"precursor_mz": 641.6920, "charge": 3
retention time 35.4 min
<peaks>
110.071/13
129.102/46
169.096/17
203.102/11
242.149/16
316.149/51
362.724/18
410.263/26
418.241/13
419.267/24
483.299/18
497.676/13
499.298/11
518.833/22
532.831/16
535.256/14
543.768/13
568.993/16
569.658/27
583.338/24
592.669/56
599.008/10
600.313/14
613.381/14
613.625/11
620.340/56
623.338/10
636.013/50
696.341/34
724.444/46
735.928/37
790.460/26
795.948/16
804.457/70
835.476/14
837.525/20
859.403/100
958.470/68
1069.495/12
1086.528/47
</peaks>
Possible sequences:
1. IQRTPKIQVYSRHPAE | 99%
Chemical formula: C85H139N27O24
Precursor mass error: +2.9 ppm
Bond coverage: 9 of 15
Observed mass: 1922.054 Da
Residues the ladder does not order: I1-Q2, R3-T4, P5-K6, S11-R12, P14-E16
Peak identities:
<peaks>
110.071/13 <H immonium>
129.102/46 <?>
169.096/17 <internal PA>
203.102/11 <?>
242.149/16 <b2>
316.149/51 <y3>
362.724/18 <b6++>
410.263/26 <b7-H2O++>
418.241/13 <?>
419.267/24 <b7++>
483.299/18 <b8++>
497.676/13 <?>
499.298/11 <b4>
518.833/22 <?>
532.831/16 <b9++>
535.256/14 <y9-NH3++>
543.768/13 <y9++>
568.993/16 <?>
569.658/27 <?>
583.338/24 <?>
592.669/56 <?>
599.008/10 <?>
600.313/14 <y10++>
613.381/14 <?>
613.625/11 <?>
620.340/56 <?>
623.338/10 <?>
636.013/50 <p-NH3+++>
696.341/34 <y6>
724.444/46 <b6>
735.928/37 <b12++>
790.460/26 <?>
795.948/16 <b13-NH3++>
804.457/70 <b13++>
835.476/14 <?>
837.525/20 <b7>
859.403/100 <y7>
958.470/68 <y8>
1069.495/12 <y9-NH3>
1086.528/47 <y9>
</peaks>

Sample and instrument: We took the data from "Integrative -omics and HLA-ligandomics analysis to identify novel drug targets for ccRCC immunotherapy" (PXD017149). Sample organism: Homo sapiens. Sample conditions: material: tumor tissue; clinical group: clear cell renal cell carcinoma; extract: HLA class II peptides (Tü39 and L243 immunoprecipitation). Undigested sample; no protease applied. Acquired on LTQ Orbitrap with HCD.